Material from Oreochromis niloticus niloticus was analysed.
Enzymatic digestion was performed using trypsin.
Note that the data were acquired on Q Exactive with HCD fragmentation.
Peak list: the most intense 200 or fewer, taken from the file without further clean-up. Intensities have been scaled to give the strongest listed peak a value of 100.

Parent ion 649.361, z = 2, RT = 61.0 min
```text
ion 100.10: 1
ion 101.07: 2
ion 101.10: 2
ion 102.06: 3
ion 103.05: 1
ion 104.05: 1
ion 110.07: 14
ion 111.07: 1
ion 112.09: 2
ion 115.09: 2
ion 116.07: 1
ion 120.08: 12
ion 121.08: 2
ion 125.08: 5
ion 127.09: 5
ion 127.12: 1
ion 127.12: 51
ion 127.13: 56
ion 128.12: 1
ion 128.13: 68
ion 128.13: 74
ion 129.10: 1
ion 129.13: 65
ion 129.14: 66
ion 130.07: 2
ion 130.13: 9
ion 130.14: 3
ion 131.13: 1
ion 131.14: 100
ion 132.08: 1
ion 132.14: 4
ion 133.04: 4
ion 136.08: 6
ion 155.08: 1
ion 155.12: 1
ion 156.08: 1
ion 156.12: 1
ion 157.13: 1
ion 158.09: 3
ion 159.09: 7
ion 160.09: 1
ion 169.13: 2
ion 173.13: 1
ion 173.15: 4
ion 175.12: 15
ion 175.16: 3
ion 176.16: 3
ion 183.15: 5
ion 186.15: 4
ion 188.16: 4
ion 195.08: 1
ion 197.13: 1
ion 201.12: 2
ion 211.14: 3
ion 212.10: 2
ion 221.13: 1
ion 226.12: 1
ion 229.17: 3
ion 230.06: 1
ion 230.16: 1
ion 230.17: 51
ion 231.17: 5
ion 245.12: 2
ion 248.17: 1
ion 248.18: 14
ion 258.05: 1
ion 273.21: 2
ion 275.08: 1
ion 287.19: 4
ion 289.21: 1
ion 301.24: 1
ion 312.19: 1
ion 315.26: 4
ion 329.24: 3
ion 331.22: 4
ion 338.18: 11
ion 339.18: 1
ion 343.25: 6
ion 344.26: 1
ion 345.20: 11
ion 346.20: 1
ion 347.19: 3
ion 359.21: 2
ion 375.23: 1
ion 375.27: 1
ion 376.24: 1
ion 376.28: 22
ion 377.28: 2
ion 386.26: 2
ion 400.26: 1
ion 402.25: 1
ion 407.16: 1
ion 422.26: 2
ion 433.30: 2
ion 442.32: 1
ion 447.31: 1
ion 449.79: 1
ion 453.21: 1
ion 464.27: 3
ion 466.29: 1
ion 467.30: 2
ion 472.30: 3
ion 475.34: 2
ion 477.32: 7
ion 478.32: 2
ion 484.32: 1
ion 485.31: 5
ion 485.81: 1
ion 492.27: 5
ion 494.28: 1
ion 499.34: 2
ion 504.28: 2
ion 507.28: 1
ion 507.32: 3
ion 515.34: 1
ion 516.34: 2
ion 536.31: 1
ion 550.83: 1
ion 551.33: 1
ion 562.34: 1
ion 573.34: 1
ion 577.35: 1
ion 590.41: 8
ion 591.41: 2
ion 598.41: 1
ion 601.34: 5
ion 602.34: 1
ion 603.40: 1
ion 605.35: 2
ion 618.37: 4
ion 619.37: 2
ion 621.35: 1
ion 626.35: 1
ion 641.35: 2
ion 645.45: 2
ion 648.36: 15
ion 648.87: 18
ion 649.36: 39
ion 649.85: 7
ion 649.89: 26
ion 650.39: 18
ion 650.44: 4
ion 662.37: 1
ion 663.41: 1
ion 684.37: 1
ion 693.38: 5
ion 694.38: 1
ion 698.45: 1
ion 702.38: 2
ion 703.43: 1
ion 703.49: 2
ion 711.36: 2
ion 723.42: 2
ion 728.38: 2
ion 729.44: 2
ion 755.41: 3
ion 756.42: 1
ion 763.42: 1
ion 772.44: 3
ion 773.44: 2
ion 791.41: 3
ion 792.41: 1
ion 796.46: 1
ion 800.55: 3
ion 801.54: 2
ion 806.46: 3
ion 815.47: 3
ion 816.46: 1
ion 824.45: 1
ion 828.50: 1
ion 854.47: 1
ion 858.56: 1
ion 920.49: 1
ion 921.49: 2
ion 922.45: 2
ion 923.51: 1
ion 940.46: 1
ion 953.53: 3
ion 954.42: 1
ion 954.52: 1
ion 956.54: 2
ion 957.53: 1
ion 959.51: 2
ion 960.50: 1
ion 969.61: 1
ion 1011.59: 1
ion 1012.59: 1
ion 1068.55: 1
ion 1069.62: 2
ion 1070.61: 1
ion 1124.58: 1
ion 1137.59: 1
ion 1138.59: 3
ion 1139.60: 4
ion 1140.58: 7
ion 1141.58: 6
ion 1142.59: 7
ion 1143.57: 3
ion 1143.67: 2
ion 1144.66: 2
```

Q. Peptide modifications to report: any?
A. Affirmative: a TMT 6/10/11-plex tag on the N-terminus and a TMT 6/10/11-plex tag on K7.

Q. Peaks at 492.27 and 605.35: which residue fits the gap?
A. A gap of 113.08 fits leucine or isoleucine (L/I), residue mass 113.08.

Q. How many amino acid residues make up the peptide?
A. The peptide is 7 residues long.

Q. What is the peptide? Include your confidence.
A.
* (tmt)-DFLGEMK(tmt) | 99%

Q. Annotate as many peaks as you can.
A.
- 131.14: reporter
- 128.13: reporter
- 128.13: reporter
- 129.14: reporter
- 129.13: reporter
- 127.13: reporter
- 230.17: intact tag
- 127.12: reporter
- 649.36: parent 2+
- 376.28: y1
- 120.08: Imm-F
- 338.18: y4-H2O 2+
- 345.20: b1
- 130.13: reporter
- 693.38: y4
- 492.27: b2
- 231.17: intact tag 13C
- 132.14: reporter 13C
- 102.06: Imm-E
- 507.32: y2
- 791.41: b5
- 464.27: a2
- 806.46: y5
- 953.53: y6
- 130.14: reporter
- 347.19: y4 2+
- 605.35: b3
- 377.28: y1 13C
- 922.45: b6
- 121.08: Imm-F 13C
- 577.35: a3
- 662.37: b4
- 104.05: Imm-M
- 694.38: y4 13C
- 792.41: b5 13C
- 127.12: reporter
- 131.13: reporter
- 346.20: b1 13C
- 763.42: a5
- 128.12: reporter
Apparently also in the isolation window: (tmt)-TALFEEISR, charge 2, m/z 647.86; its peaks: y1 175.12, y3 375.23, b2 402.25, y4 504.28, b3 515.34, b6 920.49